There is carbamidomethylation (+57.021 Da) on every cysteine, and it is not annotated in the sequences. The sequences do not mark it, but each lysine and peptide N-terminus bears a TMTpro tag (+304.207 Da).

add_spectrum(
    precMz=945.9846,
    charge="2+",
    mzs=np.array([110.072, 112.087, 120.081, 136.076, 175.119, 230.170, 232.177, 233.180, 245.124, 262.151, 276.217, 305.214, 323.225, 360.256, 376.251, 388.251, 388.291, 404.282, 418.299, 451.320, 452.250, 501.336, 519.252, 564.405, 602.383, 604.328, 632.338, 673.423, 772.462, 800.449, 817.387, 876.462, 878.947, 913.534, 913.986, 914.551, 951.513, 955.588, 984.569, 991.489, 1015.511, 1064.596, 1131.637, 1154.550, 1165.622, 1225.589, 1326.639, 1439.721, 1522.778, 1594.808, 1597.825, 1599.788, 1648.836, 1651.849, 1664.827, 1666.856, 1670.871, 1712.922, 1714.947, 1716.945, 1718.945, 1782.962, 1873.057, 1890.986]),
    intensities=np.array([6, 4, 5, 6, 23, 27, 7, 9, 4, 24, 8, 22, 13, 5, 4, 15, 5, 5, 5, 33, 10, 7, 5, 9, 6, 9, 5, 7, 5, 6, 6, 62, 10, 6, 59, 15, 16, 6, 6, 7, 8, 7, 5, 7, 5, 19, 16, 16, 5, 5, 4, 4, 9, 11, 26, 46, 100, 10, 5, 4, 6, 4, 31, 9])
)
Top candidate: M(ox)LTAYDLMIQESR - secure
Modified residues: oxidation on M1 | Formula: C75[13C]7H136N18[15N]2O26S2 | Monoisotopic mass: 1889.9552 Da | Precursor mass error: -0.3 ppm | Matched intensity: 40% | Bond coverage: 10 of 12 | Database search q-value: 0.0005
Ions assigned:
ion	m/z
y1 +R	175.12
y2 +S	262.15
y4 +QE	519.25
y5 +I	632.34
y7 +LM	876.46
y8 +D	991.49
y9 +Y	1154.55
y10 +A	1225.59
y11 +T	1326.64
y12 +L	1439.72
b1 +M(ox)	452.25
b6	1015.51
y2-17	245.12
b2-64	501.34
b3-64	602.38
b4-64	673.42
b6-64	951.51
b7-64	1064.60
precursor-64^2	913.99
R-17 immonium	112.09
Y immonium	136.08
cleaved tag	305.21

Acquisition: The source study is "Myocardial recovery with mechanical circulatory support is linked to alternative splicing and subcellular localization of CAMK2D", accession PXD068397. organism=Homo sapiens. Protease used: trypsin. Acquisition instrument: Q Exactive HF-X. Note that fragments of known charge are reported as if singly charged.